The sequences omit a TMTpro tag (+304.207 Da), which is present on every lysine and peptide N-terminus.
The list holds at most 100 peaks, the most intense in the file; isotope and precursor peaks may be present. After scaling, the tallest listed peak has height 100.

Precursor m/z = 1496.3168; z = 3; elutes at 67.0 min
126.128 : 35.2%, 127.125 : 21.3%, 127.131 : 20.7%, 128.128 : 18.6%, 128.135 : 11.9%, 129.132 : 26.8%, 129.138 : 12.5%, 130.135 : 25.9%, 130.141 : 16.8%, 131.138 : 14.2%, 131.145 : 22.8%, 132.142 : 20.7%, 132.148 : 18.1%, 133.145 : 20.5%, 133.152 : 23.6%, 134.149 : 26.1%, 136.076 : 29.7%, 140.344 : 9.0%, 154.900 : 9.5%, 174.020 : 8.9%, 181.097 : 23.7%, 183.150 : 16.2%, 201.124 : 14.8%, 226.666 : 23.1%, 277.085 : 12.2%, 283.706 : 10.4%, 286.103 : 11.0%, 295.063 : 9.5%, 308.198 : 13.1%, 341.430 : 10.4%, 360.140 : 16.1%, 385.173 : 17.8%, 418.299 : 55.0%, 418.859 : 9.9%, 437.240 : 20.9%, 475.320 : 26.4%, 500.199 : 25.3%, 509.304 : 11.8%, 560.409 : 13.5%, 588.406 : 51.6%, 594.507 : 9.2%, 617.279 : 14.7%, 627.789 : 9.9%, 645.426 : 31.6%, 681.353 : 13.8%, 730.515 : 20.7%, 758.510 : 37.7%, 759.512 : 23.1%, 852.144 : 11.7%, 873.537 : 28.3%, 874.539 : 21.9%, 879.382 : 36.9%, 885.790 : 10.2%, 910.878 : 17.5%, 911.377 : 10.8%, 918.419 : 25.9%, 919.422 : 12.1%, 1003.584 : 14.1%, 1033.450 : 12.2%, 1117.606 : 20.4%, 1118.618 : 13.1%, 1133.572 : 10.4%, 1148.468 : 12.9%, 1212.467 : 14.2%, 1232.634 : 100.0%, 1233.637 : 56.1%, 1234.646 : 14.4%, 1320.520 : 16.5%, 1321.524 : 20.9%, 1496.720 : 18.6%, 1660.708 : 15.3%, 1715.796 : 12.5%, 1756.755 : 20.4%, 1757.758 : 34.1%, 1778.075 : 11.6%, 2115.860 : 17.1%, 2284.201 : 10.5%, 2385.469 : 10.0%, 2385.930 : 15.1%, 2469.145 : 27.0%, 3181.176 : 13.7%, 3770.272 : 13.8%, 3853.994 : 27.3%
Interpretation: LGLGIDEDDPTADDTSAAVTEEM(ox)PPLEGDDDTSRM(ox)EEVD
Certainty: very likely
Also possible: none close
Modified residues: oxidation on M23 and oxidation on M35
Error: -4.7 ppm
Species: Homo sapiens
Observed mass: 4485.929 Da
Residues whose order the peaks leave open: E7-D8, P10-M23, P24-D29, D30-D39
Peak annotations:
tag reporter: 126.128
tag reporter: 127.125
tag reporter: 127.131
tag reporter: 128.128
tag reporter: 128.135
tag reporter: 129.132
tag reporter: 129.138
tag reporter: 130.135
tag reporter: 130.141
tag reporter: 131.138
tag reporter: 131.145
tag reporter: 132.142
tag reporter: 132.148
tag reporter: 133.145
tag reporter: 133.152
tag reporter: 134.149
internal-PPL: 308.198
internal-TEE: 360.140
internal-DPTA: 385.173
b1: 418.299
internal-PPLE: 437.240
b2: 475.320
internal-PTADD: 500.199
a3: 560.409
b3: 588.406
b4: 645.426
a5: 730.515
b5: 758.510
b5 M+1: 759.512
b6: 873.537
b6 M+1: 874.539
y16^2: 910.878
y16^2 M+1: 911.377
y8-CH4SO: 918.419
y8-CH4SO M+1: 919.422
y9-CH4SO: 1033.450
b8: 1117.606
b8 M+1: 1118.618
y10-CH4SO: 1148.468
y10: 1212.467
b9: 1232.634
b9 M+1: 1233.637
b9 M+2: 1234.646
y12-CH4SO: 1320.520
y12-CH4SO M+1: 1321.524
y16-CH4SO: 1756.755
y16-CH4SO M+1: 1757.758

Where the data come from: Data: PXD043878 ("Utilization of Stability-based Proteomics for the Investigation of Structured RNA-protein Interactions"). Species: Homo sapiens. Recorded for this sample: strain: LNCaP; material: nuclear lysate. Protein digestion was performed with trypsin. Instrument: Orbitrap Exploris 480; fragmentation: HCD.